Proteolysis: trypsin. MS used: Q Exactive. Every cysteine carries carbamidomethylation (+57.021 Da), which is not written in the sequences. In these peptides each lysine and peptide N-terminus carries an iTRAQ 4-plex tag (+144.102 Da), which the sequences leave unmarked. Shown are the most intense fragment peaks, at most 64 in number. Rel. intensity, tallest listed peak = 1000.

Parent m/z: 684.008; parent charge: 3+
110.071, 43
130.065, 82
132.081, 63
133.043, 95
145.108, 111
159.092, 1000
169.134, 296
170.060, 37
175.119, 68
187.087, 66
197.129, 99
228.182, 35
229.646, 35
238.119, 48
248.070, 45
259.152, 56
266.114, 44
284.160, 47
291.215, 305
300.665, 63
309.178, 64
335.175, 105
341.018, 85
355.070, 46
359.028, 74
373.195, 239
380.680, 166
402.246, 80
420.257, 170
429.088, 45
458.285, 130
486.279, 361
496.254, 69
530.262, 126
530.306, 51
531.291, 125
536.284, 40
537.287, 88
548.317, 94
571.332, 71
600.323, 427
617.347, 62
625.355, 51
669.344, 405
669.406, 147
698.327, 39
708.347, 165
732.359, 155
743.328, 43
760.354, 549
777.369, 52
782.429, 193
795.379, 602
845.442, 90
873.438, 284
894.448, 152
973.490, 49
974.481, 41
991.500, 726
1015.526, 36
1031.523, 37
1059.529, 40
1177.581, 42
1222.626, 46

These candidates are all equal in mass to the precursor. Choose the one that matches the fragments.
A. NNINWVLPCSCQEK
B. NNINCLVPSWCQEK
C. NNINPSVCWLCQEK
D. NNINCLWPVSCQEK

D, which is NNINCLWPVSCQEK.

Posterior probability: 99%
Peak annotations: Imm-C(cam) at 133.043, cleaved tag at 145.108, Imm-W at 159.092, int. PV-CO at 169.134, int. PV at 197.129, int. SC at 248.070, b1 at 259.152, int. PVS at 284.160, y1 at 291.215, b2 at 373.195, y2-H2O at 402.246, y2 at 420.257, a3 at 458.285, b3 at 486.279, y7 2+ at 496.254, y3-H2O at 530.306, y3-NH3 at 531.291, y3 at 548.317, b4 at 600.323, y4 at 708.347, a5 at 732.359, b5-NH3 at 743.328, b5 at 760.354, y5-H2O at 777.369, y5 at 795.379, a6 at 845.442, b6 at 873.438, y6 at 894.448, y7-H2O at 973.490, y7-NH3 at 974.481, y7 at 991.500, y8 at 1177.581